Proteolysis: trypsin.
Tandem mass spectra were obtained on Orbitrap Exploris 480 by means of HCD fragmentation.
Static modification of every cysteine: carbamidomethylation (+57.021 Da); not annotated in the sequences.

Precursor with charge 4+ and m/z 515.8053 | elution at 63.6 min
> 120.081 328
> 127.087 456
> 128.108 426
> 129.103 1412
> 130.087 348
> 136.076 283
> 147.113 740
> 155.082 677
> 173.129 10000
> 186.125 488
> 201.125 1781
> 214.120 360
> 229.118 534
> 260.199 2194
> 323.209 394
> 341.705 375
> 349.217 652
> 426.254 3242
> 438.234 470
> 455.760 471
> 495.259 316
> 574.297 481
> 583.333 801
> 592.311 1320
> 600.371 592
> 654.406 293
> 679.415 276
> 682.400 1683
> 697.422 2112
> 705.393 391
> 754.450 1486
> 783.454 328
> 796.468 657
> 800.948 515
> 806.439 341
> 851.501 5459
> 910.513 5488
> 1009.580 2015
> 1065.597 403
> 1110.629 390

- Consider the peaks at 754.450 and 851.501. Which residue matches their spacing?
  The observed gap, 97.051, agrees with the residue mass of proline (P), 97.053.

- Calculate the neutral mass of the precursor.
  Take the m/z, subtract 1.00728, multiply what remains by 4, and you get 2059.192 Da.

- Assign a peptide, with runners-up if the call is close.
  TVNVRVNVLDVPGPPKDLK, 0.99

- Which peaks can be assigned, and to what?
  147.11 y1, 260.20 y2, 600.37 y5, 697.42 y6, 349.22 y6²⁺, 754.45 y7, 851.50 y8, 426.25 y8²⁺, 1065.60 y10, 201.13 b2, 783.45 b7, 1110.63 b10, 129.10 y1-H2O, 130.09 y1-NH3, 679.42 y6-H2O, 173.13 a2, 127.09 internal PG-CO, 155.08 internal PG, 186.13 internal VN-CO, 214.12 internal VN, 229.12 internal LD, 323.21 internal PPK, 438.23 internal PPKD, 592.31 internal PGPPKD